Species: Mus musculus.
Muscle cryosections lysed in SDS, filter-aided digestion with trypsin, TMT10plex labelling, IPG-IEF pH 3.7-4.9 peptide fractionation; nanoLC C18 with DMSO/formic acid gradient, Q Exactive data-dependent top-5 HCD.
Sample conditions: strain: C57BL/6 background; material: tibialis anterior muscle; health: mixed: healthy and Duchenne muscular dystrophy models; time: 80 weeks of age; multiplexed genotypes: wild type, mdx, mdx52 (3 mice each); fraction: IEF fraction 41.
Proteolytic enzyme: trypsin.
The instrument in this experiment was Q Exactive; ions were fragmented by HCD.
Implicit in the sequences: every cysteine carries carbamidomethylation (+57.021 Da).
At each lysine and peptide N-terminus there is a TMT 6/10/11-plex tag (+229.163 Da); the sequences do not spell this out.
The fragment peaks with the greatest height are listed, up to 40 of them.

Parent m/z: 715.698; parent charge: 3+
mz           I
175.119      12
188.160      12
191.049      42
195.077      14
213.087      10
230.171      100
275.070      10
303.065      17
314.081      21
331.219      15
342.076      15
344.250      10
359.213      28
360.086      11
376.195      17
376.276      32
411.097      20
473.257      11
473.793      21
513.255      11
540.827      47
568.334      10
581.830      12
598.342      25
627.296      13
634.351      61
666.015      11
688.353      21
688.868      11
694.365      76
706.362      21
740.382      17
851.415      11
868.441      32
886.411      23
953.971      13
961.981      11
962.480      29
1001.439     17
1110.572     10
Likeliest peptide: ENSQM(ox)DDKW(diox)EK - fairly high, 90%
Theoretical neutral mass: 2144.0664 Da
Explained intensity: 46%
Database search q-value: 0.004
Source protein: Vacuolar protein sorting-associated protein 35 (Vps35, Q9EQH3)
Measured neutral mass: 2144.072 Da
Residues the ladder does not order: S3-Q4, M5-D6, K8-E10
Interpreted peaks: 376.28 -> y1+; 540.83 -> y4++; 598.34 -> y5++; 359.21 -> b1+; 473.26 -> b2+; 688.35 -> b4+; 706.36 -> y3-NH3+; 886.41 -> b6-CH4SO+; 1001.44 -> b7-CH4SO+; 331.22 -> a1+; 694.37 -> p-CH4SO+++; 230.17 -> tag ion